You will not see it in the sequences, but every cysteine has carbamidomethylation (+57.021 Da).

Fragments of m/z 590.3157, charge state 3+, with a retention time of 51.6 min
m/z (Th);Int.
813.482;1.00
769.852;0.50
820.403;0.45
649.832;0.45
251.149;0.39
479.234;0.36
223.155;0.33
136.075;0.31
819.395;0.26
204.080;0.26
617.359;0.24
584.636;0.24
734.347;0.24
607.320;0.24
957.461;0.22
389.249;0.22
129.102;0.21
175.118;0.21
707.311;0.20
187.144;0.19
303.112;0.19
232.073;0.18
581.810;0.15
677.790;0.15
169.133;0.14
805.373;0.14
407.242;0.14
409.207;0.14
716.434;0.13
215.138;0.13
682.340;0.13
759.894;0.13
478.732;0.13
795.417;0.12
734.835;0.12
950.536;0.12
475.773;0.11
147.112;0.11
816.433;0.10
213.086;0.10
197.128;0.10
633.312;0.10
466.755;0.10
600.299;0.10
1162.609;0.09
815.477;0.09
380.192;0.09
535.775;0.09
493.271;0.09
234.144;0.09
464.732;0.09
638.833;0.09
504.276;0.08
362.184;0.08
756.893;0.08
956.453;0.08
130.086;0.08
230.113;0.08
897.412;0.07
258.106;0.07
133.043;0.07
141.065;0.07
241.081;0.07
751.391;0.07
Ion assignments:
m/z 175.118: y1
m/z 389.249: y3
m/z 504.276: y4
m/z 617.359: y5
m/z 716.434: y6
m/z 813.482: y7
m/z 407.242: y7^2
m/z 950.536: y8
m/z 475.773: y8^2
m/z 1162.609: y10
m/z 581.810: y10^2
m/z 638.833: y11^2
m/z 759.894: y13^2
m/z 816.433: y14^2
m/z 251.149: b2
m/z 380.192: b3
m/z 493.271: b4
m/z 607.320: b5
m/z 819.395: b7
m/z 956.453: b8
m/z 478.732: b8^2
m/z 751.391: y13-NH3^2
m/z 362.184: b3-H2O
m/z 682.340: b12-NH3^2
m/z 223.155: a2
m/z 584.636: prec-NH3^3
m/z 169.133: internal PV-CO
m/z 187.144: internal TL-CO
m/z 197.128: internal PV
m/z 213.086: internal PD
m/z 215.138: internal TL
Peptide: HLEINPDHPVIDTLR
Estimated confidence: very high
Modifications: none
Chemical formula: C78H125N23O24
Theoretical neutral mass: 1767.9268 Da
Taxon: Nasonia vitripennis
Measured neutral mass: 1767.925 Da

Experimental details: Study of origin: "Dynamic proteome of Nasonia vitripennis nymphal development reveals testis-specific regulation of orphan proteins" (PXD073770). The biological material was derived from Nasonia vitripennis. Enzymatic digestion was performed using trypsin. The mass spectrometer used for acquisition was Q Exactive HF.